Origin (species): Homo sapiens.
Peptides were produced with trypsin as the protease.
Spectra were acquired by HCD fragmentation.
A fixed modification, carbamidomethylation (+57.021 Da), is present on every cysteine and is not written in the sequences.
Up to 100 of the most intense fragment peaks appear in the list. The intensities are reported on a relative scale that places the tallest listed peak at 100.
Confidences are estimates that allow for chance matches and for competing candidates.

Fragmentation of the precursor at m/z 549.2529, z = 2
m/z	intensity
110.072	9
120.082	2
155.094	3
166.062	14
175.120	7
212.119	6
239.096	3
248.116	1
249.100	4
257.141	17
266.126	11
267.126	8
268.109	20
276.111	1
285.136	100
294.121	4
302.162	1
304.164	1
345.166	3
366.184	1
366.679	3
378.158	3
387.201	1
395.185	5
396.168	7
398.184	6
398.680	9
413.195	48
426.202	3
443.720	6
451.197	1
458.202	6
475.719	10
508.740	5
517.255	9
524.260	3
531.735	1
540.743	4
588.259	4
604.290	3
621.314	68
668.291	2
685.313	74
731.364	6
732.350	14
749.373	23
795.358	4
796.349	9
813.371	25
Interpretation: FHQPHM(+15.99)ER
P(correct): 99%
PTMs: oxidation on M6 | Precursor mass error: +3.6 ppm | Matched intensity: 82% | Cleavages seen: 7 of 7 | Source protein: Kelch-like protein 10 (KLHL10, Q6JEL2) | Residues: 12-19 | Species: Homo sapiens | Order not shown by the fragments: none
Peak labels: [(175.120, "y1"), (304.164, "y2"), (451.197, "y3"), (588.259, "y4"), (685.313, "y5"), (813.371, "y6"), (475.719, "y7 2+"), (285.136, "b2"), (413.195, "b3"), (387.201, "y3-CH4SO"), (524.260, "y4-CH4SO"), (621.314, "y5-CH4SO"), (668.291, "y5-NH3"), (749.373, "y6-CH4SO"), (795.358, "y6-H2O"), (796.349, "y6-NH3"), (398.184, "y6-H2O 2+"), (398.680, "y6-NH3 2+"), (443.720, "y7-CH4SO 2+"), (267.126, "b2-H2O"), (395.185, "b3-H2O"), (396.168, "b3-NH3"), (257.141, "a2"), (517.255, "prec-CH4SO 2+"), (540.743, "prec-NH3 2+"), (266.126, "internal-HQ"), (110.072, "immonium H"), (120.082, "immonium F")]